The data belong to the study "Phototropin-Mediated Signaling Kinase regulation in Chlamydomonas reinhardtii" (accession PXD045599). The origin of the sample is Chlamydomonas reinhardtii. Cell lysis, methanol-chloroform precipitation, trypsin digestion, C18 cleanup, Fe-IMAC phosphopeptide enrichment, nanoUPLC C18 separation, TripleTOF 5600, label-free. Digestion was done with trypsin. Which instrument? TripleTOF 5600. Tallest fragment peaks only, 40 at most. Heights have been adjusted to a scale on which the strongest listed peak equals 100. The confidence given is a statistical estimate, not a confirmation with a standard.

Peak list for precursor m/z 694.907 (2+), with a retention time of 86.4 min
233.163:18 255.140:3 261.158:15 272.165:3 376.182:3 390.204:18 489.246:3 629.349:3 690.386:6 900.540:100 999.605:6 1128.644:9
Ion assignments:
ion	m/z
y6	690.386
y8	900.540
y9	999.605
y10	1128.644
b2	261.158
b3	390.204
y11-H2O++	629.349
a2	233.163
Candidate: IFEVPLGYVVPR
Chance of being right: 90%
PTMs: none
Calculated monoisotopic mass: 1387.7864 Da
Share of listed intensity explained: 94%
Cleavages seen: 4 of 11
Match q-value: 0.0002